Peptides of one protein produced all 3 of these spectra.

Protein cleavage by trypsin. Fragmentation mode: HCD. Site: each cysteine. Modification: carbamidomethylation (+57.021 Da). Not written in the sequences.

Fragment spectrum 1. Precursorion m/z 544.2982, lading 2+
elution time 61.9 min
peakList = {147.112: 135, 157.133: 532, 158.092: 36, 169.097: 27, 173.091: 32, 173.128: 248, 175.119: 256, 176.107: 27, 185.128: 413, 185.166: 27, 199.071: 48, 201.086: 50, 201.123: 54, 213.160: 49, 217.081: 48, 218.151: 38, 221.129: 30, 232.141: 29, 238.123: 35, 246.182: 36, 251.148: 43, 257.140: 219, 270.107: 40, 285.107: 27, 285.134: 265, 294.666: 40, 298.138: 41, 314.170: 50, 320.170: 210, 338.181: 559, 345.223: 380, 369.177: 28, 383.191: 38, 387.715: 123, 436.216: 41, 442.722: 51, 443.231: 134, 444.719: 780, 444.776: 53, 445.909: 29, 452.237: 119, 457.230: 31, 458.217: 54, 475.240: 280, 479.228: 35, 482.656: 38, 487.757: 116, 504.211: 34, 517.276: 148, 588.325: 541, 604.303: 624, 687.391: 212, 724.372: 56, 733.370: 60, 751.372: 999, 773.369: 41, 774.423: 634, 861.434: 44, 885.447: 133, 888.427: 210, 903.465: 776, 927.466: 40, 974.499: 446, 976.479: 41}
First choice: LAESVLHYR
Match confidence: 99%
Other contenders: nothing close
Fragment matches:
- a2, 157.133
- y1-17, 158.092
- int(AE-28), 173.091
- y1, 175.119
- b2, 185.128
- int(VL-28), 185.166
- int(ES-18), 199.071
- int(AE), 201.086
- int(VL), 213.160
- int(ES), 217.081
- int(LH), 251.148
- y4^2, 294.666
- b3, 314.170
- y2-18, 320.170
- y2, 338.181
- b4-18, 383.191
- y6^2, 387.715
- y7-18^2, 443.231
- y7^2, 452.237
- y3-18, 457.230
- y3-17, 458.217
- y3, 475.240
- y8^2, 487.757
- y4, 588.325
- y5, 687.391
- y6, 774.423
- y7, 903.465
- y8, 974.499

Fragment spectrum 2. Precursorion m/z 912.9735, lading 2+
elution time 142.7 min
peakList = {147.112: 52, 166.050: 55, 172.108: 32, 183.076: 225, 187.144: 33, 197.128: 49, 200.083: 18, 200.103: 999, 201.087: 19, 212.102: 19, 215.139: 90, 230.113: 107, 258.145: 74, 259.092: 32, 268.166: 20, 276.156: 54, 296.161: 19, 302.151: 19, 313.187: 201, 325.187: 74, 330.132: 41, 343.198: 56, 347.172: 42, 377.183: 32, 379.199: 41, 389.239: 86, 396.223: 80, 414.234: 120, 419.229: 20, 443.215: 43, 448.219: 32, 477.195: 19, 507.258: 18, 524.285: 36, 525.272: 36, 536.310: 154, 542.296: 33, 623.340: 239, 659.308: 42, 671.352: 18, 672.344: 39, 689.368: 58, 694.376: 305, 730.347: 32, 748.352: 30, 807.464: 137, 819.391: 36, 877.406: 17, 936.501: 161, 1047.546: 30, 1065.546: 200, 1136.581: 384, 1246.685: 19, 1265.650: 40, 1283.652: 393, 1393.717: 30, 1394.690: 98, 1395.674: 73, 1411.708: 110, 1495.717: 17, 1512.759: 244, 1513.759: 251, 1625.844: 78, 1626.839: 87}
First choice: AQITQFAEEIASFLEK
Match confidence: 99%
Other contenders: nothing close
Fragment matches:
- y1, 147.112
- a2, 172.108
- b2-17, 183.076
- int(IT-28), 187.144
- int(IT-18), 197.128
- b2, 200.103
- int(AE), 201.087
- int(TQ-18), 212.102
- int(IT), 215.139
- int(TQ), 230.113
- y2-18, 258.145
- int(EE), 259.092
- y2, 276.156
- b3-17, 296.161
- b3, 313.187
- int(QIT-18), 325.187
- int(AEE), 330.132
- int(QIT), 343.198
- int(QFA), 347.172
- int(TQF), 377.183
- y3, 389.239
- b4-18, 396.223
- b4, 414.234
- int(IASF), 419.229
- int(AEEI), 443.215
- int(TQFA), 448.219
- int(FAEE), 477.195
- b5-18, 524.285
- b5-17, 525.272
- y4, 536.310
- b5, 542.296
- y5, 623.340
- b6-18, 671.352
- b6, 689.368
- y6, 694.376
- y7, 807.464
- y8, 936.501
- y9, 1065.546
- y10, 1136.581
- y11-18, 1265.650
- y11, 1283.652
- y12-17, 1394.690
- y12, 1411.708
- y13, 1512.759
- y13 M+1, 1513.759
- y14, 1625.844
- y14 M+1, 1626.839

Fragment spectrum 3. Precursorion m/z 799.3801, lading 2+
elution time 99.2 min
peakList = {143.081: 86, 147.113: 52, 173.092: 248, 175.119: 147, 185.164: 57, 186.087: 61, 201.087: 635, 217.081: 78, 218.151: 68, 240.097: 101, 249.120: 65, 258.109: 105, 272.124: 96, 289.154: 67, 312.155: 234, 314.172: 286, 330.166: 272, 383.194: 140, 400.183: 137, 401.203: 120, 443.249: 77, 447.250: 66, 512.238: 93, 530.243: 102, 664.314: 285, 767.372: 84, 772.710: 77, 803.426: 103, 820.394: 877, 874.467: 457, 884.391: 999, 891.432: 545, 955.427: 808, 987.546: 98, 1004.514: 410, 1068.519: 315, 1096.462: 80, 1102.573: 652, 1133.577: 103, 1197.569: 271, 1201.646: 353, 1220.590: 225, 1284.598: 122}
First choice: AELSELAGYNDM[+15.9949]IR
Match confidence: 99%
Other contenders: nothing close
Fragment matches:
- a2, 173.092
- y1, 175.119
- b2, 201.087
- int(SE), 217.081
- int(ELS-18), 312.155
- b3, 314.172
- int(ELS), 330.166
- b4-18, 383.194
- b4, 401.203
- int(LSEL), 443.249
- b5-18, 512.238
- b5, 530.243
- y5, 664.314
- y7-64, 820.394
- y7, 884.391
- y8-64, 891.432
- y8, 955.427
- y9-64, 1004.514
- y9, 1068.519
- y10, 1197.569
- y11-64, 1220.590
- y11, 1284.598

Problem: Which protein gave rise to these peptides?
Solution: Phosphoglucosamine mutase (glmM, Q6MLS4, Bdellovibrio bacteriovorus).

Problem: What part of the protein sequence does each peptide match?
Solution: LAESVLHYR (235-243), AELSELAGYNDMIR (393-406), AQITQFAEEIASFLEK (439-454).

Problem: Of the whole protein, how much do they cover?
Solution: The coverage comes to 39 of 457 residues, or 9%.